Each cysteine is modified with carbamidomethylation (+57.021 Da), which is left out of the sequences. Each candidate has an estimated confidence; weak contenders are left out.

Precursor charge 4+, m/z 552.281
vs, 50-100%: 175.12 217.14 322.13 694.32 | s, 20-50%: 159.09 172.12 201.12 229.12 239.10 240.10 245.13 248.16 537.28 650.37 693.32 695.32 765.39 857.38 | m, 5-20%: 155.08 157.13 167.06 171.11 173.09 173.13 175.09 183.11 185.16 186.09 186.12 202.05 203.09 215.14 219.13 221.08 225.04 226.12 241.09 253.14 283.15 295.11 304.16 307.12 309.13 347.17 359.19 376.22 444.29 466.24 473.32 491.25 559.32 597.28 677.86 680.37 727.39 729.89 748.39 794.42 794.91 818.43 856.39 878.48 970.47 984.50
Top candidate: AM[Oxidation]TNGKEVGLRLEWNDQTK, probability 0.90
Elemental formula: C93H152N28O32S; Share of listed intensity explained: 12%; Backbone bonds with an ion: 6 of 18; Protein: Putative Nitrite oxidoreductase, membrane subunit (NITMOv2_3624, A0A0K2GGE5); Position in protein: 91-109; Species: Nitrospira moscoviensis; Observed mass: 2205.095 Da; Order not shown by the fragments: A1-K6, G9-N15, T18-K19
What each peak is: 248.16 (y2), 376.22 (y3), 491.25 (y4), 680.37 (y11^2+), 729.89 (y12^2+), 794.42 (y13^2+), 359.19 (y3-NH3), 878.48 (y15-NH3^2+), 155.08 (b2-CH4SO), 159.09 (immonium W)

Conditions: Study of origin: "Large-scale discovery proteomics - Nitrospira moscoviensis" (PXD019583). Organism of origin: Nitrospira moscoviensis. The sample: strain: M-1; genome: NZ_CP011801.1; material: cells; medium: NOB mineral salts medium with nitrite; setting: membrane bioreactor, steady state; extract: membrane protein fraction (DDM solubilised). Digestion of the proteins employed trypsin. Mass spectrometer used: Q Exactive.